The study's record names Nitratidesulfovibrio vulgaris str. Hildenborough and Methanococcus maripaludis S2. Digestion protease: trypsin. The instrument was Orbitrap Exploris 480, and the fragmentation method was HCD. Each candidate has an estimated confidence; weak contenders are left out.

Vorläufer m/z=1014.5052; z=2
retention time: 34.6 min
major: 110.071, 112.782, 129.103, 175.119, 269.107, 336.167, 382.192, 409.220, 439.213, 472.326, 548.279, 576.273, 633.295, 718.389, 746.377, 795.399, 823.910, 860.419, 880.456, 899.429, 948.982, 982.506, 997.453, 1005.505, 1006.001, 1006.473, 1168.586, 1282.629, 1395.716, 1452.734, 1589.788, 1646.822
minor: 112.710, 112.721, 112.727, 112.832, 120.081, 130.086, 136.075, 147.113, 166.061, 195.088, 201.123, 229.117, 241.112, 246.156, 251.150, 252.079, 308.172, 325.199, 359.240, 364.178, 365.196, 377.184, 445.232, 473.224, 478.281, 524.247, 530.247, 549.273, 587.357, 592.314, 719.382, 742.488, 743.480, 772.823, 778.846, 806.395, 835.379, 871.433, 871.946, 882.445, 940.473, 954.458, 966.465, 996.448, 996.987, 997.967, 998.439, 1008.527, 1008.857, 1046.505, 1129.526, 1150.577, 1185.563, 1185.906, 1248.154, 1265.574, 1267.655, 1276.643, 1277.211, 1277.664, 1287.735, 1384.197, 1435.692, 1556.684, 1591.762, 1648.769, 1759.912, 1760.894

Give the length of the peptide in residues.
17 residues long.

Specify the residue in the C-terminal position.
R, arginine.

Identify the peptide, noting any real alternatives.
MHLGHGLNWTYMDIIAR (prob. 99%)

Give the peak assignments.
[(110.071, "imm H"), (136.075, "imm Y"), (175.119, "y1"), (195.088, "int GH"), (201.123, "int DI-CO"), (229.117, "int DI"), (241.112, "a2"), (246.156, "y2"), (251.150, "int HL"), (269.107, "b2"), (308.172, "int HLG"), (359.240, "y3"), (364.178, "b3-H2O"), (365.196, "int LGHG"), (382.192, "b3"), (439.213, "b4"), (445.232, "int HLGH"), (472.326, "y4"), (548.279, "a5"), (576.273, "b5"), (587.357, "y5"), (633.295, "b6"), (718.389, "y6"), (746.377, "b7"), (778.846, "b13++"), (795.399, "y13++"), (823.910, "y14++"), (835.379, "b14++"), (860.419, "b8"), (871.946, "y15-NH3++"), (880.456, "y15++"), (940.473, "y16-NH3++"), (948.982, "y16++"), (982.506, "y8"), (1005.505, "p-H2O++"), (1006.001, "p-H2O++ M+1"), (1046.505, "b9"), (1150.577, "y9-H2O"), (1168.586, "y9"), (1282.629, "y10"), (1395.716, "y11"), (1452.734, "y12"), (1556.684, "b13"), (1589.788, "y13"), (1646.822, "y14"), (1759.912, "y15")]